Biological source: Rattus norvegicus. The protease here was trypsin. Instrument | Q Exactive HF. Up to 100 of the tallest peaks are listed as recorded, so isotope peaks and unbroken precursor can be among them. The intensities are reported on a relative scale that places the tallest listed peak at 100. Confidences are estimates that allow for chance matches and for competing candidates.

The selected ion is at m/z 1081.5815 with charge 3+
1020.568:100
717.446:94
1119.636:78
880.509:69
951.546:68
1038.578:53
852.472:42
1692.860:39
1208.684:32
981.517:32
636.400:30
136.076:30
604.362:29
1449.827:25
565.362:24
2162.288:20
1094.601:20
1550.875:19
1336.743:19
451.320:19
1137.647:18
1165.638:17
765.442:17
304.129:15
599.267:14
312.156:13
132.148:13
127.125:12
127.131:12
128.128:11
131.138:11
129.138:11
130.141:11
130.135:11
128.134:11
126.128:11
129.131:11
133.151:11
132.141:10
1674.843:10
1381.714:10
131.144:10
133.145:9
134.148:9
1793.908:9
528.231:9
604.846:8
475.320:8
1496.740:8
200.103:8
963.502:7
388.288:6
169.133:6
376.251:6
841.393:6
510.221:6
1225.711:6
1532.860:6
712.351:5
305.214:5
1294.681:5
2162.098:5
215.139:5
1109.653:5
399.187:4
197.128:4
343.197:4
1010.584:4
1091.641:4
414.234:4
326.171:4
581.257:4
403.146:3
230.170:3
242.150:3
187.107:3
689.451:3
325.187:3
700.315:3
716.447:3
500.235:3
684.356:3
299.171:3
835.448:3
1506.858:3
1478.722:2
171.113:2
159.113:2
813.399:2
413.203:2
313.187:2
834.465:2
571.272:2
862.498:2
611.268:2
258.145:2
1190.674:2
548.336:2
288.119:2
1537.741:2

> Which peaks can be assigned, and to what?
y1 +K(+304.21) at 451.32, y2 +N at 565.36, y3 +A at 636.40, y4 +E at 765.44, y5 +S at 852.47, y6 +E at 981.52, y7 +L at 1094.60, y8 +A at 1165.64, y9 +E at 1294.68, y10 +S at 1381.71, y11 +D at 1496.74, y13 +PV at 1692.86, y14 +T at 1793.91, b1 +(+304.21)-A at 376.25, b2 +V at 475.32, b3 +E at 604.36, b4 +I at 717.45, b5 +Y at 880.51, b6 +A at 951.55, b7 +S at 1038.58, b8 +V at 1137.65, b9 +A at 1208.68, b10 +Q at 1336.74, b11 +L at 1449.83, b12 +T at 1550.88, y2-NH3 at 548.34, y5-H2O at 834.47, y5-NH3 at 835.45, y6-H2O at 963.50, y11-H2O at 1478.72, y13-H2O at 1674.84, b5-H2O at 862.50, b7-H2O at 1020.57, b8-H2O at 1119.64, b9-H2O at 1190.67, b12-H2O at 1532.86, a4 at 689.45, a7 at 1010.58, a8 at 1109.65, int SV-CO at 159.11, int PV-CO at 169.13, int VA at 171.11, int SV at 187.11, int PV at 197.13, int AQ at 200.10, int LT at 215.14, int QL at 242.15, int ASV at 258.15, int SEA at 288.12, int VAQ at 299.17, int PVD at 312.16, int AQL at 313.19, int QLT-H2O at 325.19, int QLT at 343.20, int PVDS at 399.19, int DSEA at 403.15, int TPVD at 413.20, int AQLT at 414.23, int PVDSE at 528.23, int PVDSEA at 599.27, imm. Y at 136.08, tag ion at 305.21, reporter ion at 126.13, reporter ion at 127.13, reporter ion at 127.13, reporter ion at 128.13, reporter ion at 128.13, reporter ion at 129.13, reporter ion at 129.14, reporter ion at 130.14, reporter ion at 130.14, reporter ion at 131.14, reporter ion at 131.14, reporter ion at 132.14, reporter ion at 132.15, reporter ion at 133.15, reporter ion at 133.15, reporter ion at 134.15

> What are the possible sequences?
(+304.21)-AVEIYASVAQLTPVDSEALESEANK(+304.21), 0.99

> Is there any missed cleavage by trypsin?
No missed sites.